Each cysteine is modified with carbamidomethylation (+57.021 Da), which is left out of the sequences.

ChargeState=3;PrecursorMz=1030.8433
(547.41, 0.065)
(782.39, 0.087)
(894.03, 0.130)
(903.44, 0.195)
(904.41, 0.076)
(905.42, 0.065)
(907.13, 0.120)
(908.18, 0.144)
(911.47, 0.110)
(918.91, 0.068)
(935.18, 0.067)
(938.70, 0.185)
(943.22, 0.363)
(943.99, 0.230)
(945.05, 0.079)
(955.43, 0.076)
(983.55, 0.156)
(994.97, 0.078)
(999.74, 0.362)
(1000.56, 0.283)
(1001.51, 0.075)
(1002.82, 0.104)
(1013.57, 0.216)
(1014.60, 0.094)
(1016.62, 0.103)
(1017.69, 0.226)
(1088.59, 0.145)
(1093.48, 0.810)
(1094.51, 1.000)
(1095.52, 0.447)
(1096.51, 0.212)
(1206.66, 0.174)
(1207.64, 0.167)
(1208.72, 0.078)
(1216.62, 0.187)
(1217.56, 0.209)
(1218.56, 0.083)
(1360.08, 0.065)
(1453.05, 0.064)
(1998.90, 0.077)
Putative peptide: EGAENIAAFIAEPVMGAGGVIPPPETYFDK
Certainty: 60%
Assigned peaks:
(547.41, 0.065) (y9^2)
(782.39, 0.087) (?)
(894.03, 0.130) (?)
(903.44, 0.195) (b9)
(904.41, 0.076) (b9 M+1)
(905.42, 0.065) (?)
(907.13, 0.120) (?)
(908.18, 0.144) (?)
(911.47, 0.110) (?)
(918.91, 0.068) (?)
(935.18, 0.067) (?)
(938.70, 0.185) (?)
(943.22, 0.363) (b20^2)
(943.99, 0.230) (?)
(945.05, 0.079) (?)
(955.43, 0.076) (?)
(983.55, 0.156) (?)
(994.97, 0.078) (?)
(999.74, 0.362) (b21^2)
(1000.56, 0.283) (?)
(1001.51, 0.075) (?)
(1002.82, 0.104) (y19^2)
(1013.57, 0.216) (?)
(1014.60, 0.094) (?)
(1016.62, 0.103) (b10)
(1017.69, 0.226) (?)
(1088.59, 0.145) (?)
(1093.48, 0.810) (y9)
(1094.51, 1.000) (y21^2)
(1095.52, 0.447) (?)
(1096.51, 0.212) (?)
(1206.66, 0.174) (y10)
(1207.64, 0.167) (y10 M+1)
(1208.72, 0.078) (?)
(1216.62, 0.187) (b12)
(1217.56, 0.209) (?)
(1218.56, 0.083) (?)
(1360.08, 0.065) (?)
(1453.05, 0.064) (y28^2)
(1998.90, 0.077) (?)

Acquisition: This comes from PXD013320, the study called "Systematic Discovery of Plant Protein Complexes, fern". The origin of the sample is Ceratopteris richardii. Conditions of this sample: run type: fraction series; material: frond extract; extract: native extract, size exclusion chromatography. The proteins were cleaved with trypsin. MS used: Orbitrap Fusion. The fragment scans are low resolution (about ±0.5 m/z).